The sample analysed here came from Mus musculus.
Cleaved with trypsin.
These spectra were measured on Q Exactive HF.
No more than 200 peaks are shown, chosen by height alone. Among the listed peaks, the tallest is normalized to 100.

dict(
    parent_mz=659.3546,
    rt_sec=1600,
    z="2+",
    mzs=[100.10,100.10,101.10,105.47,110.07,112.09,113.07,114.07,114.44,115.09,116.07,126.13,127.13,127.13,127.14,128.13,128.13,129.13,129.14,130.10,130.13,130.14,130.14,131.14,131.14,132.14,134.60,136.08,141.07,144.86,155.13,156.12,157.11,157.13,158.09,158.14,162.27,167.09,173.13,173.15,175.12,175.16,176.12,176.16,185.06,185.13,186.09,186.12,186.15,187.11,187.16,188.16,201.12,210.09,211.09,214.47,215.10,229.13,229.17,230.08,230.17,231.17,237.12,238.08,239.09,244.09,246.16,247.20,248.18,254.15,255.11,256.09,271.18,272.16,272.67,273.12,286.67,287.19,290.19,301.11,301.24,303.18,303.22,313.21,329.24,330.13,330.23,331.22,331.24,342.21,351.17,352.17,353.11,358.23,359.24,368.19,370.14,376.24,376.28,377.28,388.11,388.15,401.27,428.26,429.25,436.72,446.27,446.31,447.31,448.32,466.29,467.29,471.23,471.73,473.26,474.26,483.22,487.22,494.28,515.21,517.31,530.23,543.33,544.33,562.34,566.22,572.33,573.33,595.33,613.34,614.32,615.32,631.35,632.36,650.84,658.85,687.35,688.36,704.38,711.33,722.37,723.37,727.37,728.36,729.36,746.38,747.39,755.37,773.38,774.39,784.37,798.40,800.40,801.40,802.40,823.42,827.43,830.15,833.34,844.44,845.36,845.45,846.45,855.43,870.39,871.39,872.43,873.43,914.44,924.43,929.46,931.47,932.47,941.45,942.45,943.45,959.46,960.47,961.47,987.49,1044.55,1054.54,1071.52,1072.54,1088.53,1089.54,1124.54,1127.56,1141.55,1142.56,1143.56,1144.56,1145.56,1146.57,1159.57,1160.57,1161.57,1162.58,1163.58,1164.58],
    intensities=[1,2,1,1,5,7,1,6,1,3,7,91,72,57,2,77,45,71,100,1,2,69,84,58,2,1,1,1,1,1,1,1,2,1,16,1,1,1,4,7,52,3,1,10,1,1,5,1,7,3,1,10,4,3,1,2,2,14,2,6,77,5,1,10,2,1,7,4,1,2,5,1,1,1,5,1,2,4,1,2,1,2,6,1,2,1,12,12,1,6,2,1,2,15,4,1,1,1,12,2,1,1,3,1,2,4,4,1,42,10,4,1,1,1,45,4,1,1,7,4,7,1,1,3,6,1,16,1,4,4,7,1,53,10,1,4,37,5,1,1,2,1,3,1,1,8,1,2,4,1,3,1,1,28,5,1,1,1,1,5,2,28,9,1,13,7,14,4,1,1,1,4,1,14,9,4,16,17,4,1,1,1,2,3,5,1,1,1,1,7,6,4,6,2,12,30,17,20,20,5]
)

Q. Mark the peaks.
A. y1+ +R 175.12; y2+ +A 246.16; y3+ +L 359.24; y4+ +S 446.27; y5+ +A 517.31; y6+ +N 631.35; y7+ +D 746.38; y8+ +V 845.45; y9+ +D 960.47; b1+ +[TMT6plex]-Q 358.23; b2+ +D 473.26; b3+ +V 572.33; b4+ +D 687.35; b5+ +N 801.40; b6+ +A 872.43; b7+ +S 959.46; b8+ +L 1072.54; y1-H2O+ 157.11; y1-NH3+ 158.09; y2-NH3+ 229.13; y3-NH3+ 342.21; y4-H2O+ 428.26; y4-NH3+ 429.25; y6-H2O+ 613.34; y6-NH3+ 614.32; y7-NH3+ 729.36; y8-H2O+ 827.43; b5-NH3+ 784.37; b7-H2O+ 941.45; b8-H2O+ 1054.54; a1+ 330.23; a3+ 544.33; a6+ 844.44; a7+ 931.47; a8+ 1044.55; prec-NH3++ 650.84; int LA-CO 157.13; int SL-CO 173.13; int LA 185.13; int NA 186.09; int DV-CO 187.11; int SL 201.12; int DV 215.10; int DN 230.08; int ASL-H2O 254.15; int NAS-H2O 255.11; int ASL 272.16; int NAS 273.12; int DNA 301.11; int DVD 330.13; int DNAS 388.15; immonium R-NH3 112.09; intact tag 230.17; reporter 126.13; reporter 127.13; reporter 127.13; reporter 127.14; reporter 128.13; reporter 128.13; reporter 129.13; reporter 129.14; reporter 130.13; reporter 130.14; reporter 130.14; reporter 131.14; reporter 131.14; reporter M+1 132.14; y1+ M+1 176.12; intact tag M+1 231.17; a1+ M+1 331.24; b2+ M+1 474.26; b3+ M+1 573.33; y6-NH3+ M+1 615.32; y6+ M+1 632.36; b4+ M+1 688.36; y7+ M+1 747.39; b5+ M+1 802.40; y8+ M+1 846.45; b6+ M+1 873.43; a7+ M+1 932.47; b7-H2O+ M+1 942.45; b7-H2O+ M+2 943.45; y9+ M+1 961.47

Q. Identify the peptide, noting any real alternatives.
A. [TMT6plex]-QDVDNASLAR, 99%
Another precursor seems to contribute: [TMT6plex]-TYTC[Carbamidomethyl]DAK[TMT6plex] (2+), giving y1+ 376.28; y2+ 447.31; b2+ 494.28; y3+ 562.34; b3+ 595.33; y4+ 722.37; b4+ 755.37; y5+ 823.42; b5+ 870.39